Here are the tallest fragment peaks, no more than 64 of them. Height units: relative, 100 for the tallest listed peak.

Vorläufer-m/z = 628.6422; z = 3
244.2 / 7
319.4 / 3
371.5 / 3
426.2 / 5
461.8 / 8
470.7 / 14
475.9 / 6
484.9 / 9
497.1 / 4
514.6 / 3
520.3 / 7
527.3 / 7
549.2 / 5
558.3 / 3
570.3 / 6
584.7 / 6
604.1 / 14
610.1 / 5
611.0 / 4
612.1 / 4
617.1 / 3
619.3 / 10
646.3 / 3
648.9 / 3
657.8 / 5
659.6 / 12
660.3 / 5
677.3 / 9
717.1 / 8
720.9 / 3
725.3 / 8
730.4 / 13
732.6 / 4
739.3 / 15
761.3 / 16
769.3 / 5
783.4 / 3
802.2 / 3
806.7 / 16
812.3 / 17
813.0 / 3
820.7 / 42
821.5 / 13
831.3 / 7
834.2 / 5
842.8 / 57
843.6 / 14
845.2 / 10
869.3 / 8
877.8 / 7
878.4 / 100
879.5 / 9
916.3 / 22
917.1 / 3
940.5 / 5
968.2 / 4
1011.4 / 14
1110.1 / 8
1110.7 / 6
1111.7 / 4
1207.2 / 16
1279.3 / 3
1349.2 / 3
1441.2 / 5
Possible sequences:
1. KAYGEQPGHAQFYYPK (very high)
Elemental formula: C89H122N22O24
Calculated monoisotopic mass: 1882.9002 Da
Error: +2.4 ppm
Protein match: UDP-galactopyranose mutase (C8U37_10244, A0A2T5IQ39)
Organism: Trichococcus patagoniensis
Fragment ions: 484.9 b9^2; 520.3 b10^2; 527.3 y8^2; 549.2 b5; 570.3 y4; 604.1 y10^2; 657.8 b12^2; 659.6 y11-NH3^2 or y11-H2O^2; 677.3 b6; 717.1 y5; 730.4 b13-H2O^2; 732.6 y12^2; 739.3 b13^2; 761.3 y13^2; 812.3 b14-NH3^2 or b14-H2O^2; 820.7 b14^2; 831.3 b8; 842.8 y14^2; 845.2 y6; 878.4 y15^2; 916.3 y7; 917.1 y7 13C; 968.2 b9; 1207.2 y10

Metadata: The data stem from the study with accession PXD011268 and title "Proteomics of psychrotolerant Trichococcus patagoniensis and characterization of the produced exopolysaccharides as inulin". Sample organism: Trichococcus patagoniensis. Sample conditions: strain: DSM 18806T; material: cells; treatment: growth at 30 °C; extract: French press lysate, in-gel tryptic digest; fraction: gel slice b. Proteins were digested with trypsin. Acquisition details: instrument LTQ Orbitrap, fragmentation CID. Expect fragment mass errors of up to 0.5 m/z.